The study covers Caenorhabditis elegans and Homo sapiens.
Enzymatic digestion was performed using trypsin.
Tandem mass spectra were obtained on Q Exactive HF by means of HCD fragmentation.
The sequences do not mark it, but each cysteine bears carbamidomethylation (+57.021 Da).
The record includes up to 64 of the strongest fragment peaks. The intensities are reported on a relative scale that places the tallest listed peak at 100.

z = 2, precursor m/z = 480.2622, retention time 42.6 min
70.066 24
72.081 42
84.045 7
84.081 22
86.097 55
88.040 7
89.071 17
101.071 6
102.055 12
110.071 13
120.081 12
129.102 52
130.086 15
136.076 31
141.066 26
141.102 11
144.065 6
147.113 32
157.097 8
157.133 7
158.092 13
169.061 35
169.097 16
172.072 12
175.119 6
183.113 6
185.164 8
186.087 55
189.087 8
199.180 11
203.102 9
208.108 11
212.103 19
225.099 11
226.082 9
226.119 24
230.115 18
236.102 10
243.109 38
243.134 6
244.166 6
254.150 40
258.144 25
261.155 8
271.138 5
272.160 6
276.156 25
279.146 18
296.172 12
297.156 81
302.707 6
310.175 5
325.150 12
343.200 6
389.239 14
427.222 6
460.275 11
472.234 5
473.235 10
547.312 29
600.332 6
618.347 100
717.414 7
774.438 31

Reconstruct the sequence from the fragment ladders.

The precursor at m/z 480.2622 with charge 2+ has a neutral mass of 958.510 Da.

Series: y; read from: C-terminus; start: water plus a proton (19.018):
y1 147.113: +128.095 = K
y2 276.156: +129.043 = E
y3 389.239: +113.083 = L/I
y4 460.275: +71.036 = A
y5 547.312: +87.037 = S
y6 618.347: +71.035 = A
y7 717.414: +99.067 = V
y8 774.438: +57.024 = G
From: last y ion; to: whole peptide (MH+); difference: 185.08 = a gap that fits A + N, or G + Q (order open)

b series read N-terminus first; origin at a proton (1.007):
b2 186.087: +185.080 = a gap that fits A + N, or G + Q (order open)
b3 243.109: +57.022 = G

The steps fix [gap 185.080]GVASALEK, where a mass stands for residues that they leave open. I and L are not distinguished.

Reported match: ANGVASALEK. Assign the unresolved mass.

Gap 185.080 -> AN (185.080)
Its calculated mass is 958.508 Da, and the precursor gives 958.510.

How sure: 99%
Peak identities: 72.081 -> Imm-V; 84.045 -> Imm-E-H2O; 84.081 -> Imm-K-NH3; 86.097 -> Imm-L/I; 102.055 -> Imm-E; 129.102 -> y1-H2O; 130.086 -> y1-NH3; 147.113 -> y1; 157.097 -> internal-GV; 158.092 -> a2; 169.061 -> b2-NH3; 172.072 -> internal-NG; 186.087 -> b2; 212.103 -> internal-ASA-H2O; 225.099 -> b3-H2O; 226.082 -> b3-NH3; 230.115 -> internal-ASA; 243.109 -> b3; 243.134 -> internal-LE; 254.150 -> internal-SAL-H2O; 258.144 -> y2-H2O; 271.138 -> internal-NGV; 272.160 -> internal-SAL; 276.156 -> y2; 325.150 -> b4-NH3; 343.200 -> internal-ASAL; 389.239 -> y3; 460.275 -> y4; 547.312 -> y5; 600.332 -> y6-H2O; 618.347 -> y6; 717.414 -> y7; 774.438 -> y8